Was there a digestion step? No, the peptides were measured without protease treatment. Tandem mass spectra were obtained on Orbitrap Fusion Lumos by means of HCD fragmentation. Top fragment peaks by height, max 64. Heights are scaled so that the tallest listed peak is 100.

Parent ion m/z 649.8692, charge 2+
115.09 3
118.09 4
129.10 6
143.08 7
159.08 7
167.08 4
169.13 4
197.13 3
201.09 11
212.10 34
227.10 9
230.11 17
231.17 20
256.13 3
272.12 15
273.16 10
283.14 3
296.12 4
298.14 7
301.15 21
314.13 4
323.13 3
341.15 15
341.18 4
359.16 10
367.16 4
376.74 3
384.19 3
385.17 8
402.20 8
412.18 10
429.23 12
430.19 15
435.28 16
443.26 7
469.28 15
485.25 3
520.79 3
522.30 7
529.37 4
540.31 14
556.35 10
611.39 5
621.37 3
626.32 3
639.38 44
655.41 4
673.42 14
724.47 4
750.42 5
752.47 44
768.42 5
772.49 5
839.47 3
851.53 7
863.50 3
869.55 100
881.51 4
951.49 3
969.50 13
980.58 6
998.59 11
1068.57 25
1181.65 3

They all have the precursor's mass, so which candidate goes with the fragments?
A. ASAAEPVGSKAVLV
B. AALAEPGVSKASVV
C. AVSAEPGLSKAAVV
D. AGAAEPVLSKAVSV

A. Matches among the b and y ions: 17 for A, 3 for B, 2 for C and 2 for D.

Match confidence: secure
Assignments: [(115.09, "internal AA-CO"), (118.09, "y1"), (143.08, "internal AA"), (159.08, "b2"), (169.13, "internal PV-CO"), (197.13, "internal PV"), (201.09, "internal AE"), (212.10, "b3-H2O"), (227.10, "internal EP"), (230.11, "b3"), (231.17, "y2"), (272.12, "internal AAE"), (273.16, "a4"), (283.14, "b4-H2O"), (298.14, "internal AEP"), (301.15, "b4"), (341.18, "internal PVGS"), (359.16, "internal SAAE"), (402.20, "a5"), (412.18, "b5-H2O"), (430.19, "b5"), (435.28, "y9^2"), (469.28, "internal PVGSK"), (485.25, "b11^2"), (529.37, "y5"), (540.31, "internal PVGSKA"), (626.32, "b7"), (655.41, "y7-H2O"), (673.42, "y7"), (772.49, "y8"), (851.53, "y9-H2O"), (869.55, "y9"), (951.49, "b11-H2O"), (969.50, "b11"), (980.58, "y10-H2O"), (998.59, "y10"), (1068.57, "b12"), (1181.65, "b13")]